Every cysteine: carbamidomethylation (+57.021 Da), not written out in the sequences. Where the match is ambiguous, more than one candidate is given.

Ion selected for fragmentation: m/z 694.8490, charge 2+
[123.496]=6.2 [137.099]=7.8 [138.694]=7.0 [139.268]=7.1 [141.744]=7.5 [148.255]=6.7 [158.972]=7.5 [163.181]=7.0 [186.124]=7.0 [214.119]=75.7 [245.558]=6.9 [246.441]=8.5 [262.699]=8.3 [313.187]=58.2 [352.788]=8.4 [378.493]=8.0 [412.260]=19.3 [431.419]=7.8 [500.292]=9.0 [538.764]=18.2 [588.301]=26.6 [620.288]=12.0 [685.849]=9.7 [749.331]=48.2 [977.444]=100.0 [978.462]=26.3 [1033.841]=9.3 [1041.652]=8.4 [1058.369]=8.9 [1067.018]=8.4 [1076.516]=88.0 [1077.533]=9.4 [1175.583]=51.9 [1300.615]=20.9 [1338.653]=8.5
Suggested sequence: VNVVK(+100.02)EDEASAK - 0.90
Modifications: succinylation on K5
Chemical formula: C58H97N15O24
Theoretical neutral mass: 1387.6831 Da
Error: +0.3 ppm
Explained intensity: 71%
Cleavages seen: 5 of 11
Source protein: LETM1 domain-containing protein YLH47, mitochondrial (YLH47, Q06493)
Species: Saccharomyces cerevisiae
Observed mass: 1387.683 Da
Marked peaks: y6 = 620.288 | y7 = 749.331 | y8 = 977.444 | y9 = 1076.516 | y9²⁺ = 538.764 | y10 = 1175.583 | y10²⁺ = 588.301 | b2 = 214.119 | b3 = 313.187 | b4 = 412.260 | a2 = 186.124 | p-H2O²⁺ = 685.849

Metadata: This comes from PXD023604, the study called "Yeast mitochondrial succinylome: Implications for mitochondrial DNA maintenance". In terms of species, the sample is from Saccharomyces cerevisiae. Mitoplast proteins acetone-precipitated, reduced, alkylated, trypsin-digested, oxidised with H2O2, C18 SPE; 5% kept for protein background, 95% enriched with anti-succinyllysine antibody resin; LC-MS/MS on LTQ Orbitrap Elite. Sample details: material: mitochondria (mitoplasts); genotype: wild type; extract: anti-succinyllysine enrichment. Digestion enzyme: trypsin. MS2 spectra: HCD, acquired on LTQ Orbitrap Elite.